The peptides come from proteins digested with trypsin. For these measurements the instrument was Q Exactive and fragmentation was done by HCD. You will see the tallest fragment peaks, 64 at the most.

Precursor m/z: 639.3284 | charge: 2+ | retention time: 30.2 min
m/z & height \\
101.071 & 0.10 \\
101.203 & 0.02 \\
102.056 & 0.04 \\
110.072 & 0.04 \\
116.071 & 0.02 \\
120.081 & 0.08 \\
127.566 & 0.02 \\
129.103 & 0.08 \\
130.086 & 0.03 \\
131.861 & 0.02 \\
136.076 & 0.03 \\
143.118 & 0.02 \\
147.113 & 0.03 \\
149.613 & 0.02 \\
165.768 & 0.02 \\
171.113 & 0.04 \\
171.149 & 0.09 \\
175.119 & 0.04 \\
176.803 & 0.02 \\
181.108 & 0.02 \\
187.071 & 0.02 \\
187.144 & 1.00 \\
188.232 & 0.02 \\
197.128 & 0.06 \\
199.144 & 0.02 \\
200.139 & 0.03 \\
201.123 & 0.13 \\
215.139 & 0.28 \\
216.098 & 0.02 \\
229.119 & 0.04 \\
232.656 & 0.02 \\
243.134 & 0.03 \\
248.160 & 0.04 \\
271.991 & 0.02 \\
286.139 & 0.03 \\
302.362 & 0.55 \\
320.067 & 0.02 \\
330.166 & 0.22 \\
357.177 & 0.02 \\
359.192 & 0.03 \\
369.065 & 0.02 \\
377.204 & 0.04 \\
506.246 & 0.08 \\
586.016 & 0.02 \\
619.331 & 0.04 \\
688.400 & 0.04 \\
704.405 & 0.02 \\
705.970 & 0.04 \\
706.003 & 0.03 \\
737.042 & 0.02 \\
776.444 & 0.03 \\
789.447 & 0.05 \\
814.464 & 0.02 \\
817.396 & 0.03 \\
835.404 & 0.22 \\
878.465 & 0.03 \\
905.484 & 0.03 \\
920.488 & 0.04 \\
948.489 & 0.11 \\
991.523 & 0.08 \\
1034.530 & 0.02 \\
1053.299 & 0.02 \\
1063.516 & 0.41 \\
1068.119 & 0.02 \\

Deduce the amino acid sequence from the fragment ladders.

Charge 2+ and m/z 639.3284 put the neutral mass of the precursor at 1276.642 Da.

y ions in order from the C-terminus, measured from water plus a proton (19.018):
y1 147.113: +128.095 = K
y2 248.160: +101.047 = T
y3 377.204: +129.044 = E
y4 506.246: +129.042 = E
y5 619.331: +113.085 = L/I
y7 835.404: +216.073 = a gap that fits D + T, or E + S (order open)
y8 948.489: +113.085 = L/I
y9 1063.516: +115.027 = D
Step from the final y ion to the whole peptide (MH+): 214.13 = a gap that fits L/I + T (order open)

b ladder, read from the N-terminal end, beginning with a proton (1.007):
b2 215.139: +214.132 = a gap that fits L/I + T (order open)
b3 330.166: +115.027 = D

So far the sequence reads <gap 214.132>DL<gap 216.073>LEETK, with masses in place of the unread parts. Read L as L or I.

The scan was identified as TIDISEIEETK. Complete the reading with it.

214.132 = TI (calculated 214.132)
216.073 = SE (calculated 216.075)
The whole peptide comes to 1276.640 Da, against 1276.642 measured.

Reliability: 0.99
Interpreted peaks:
imm(E): 102.056
y1-H2O: 129.103
y1-NH3: 130.086
y1: 147.113
a2: 187.144
b2-H2O: 197.128
IS internal: 201.123
b2: 215.139
ID internal: 229.119
EI internal: 243.134
y2: 248.160
b3: 330.166
y3-H2O: 359.192
y3: 377.204
y4: 506.246
y5: 619.331
y7-H2O: 817.396
y7: 835.404
y8: 948.489
y9: 1063.516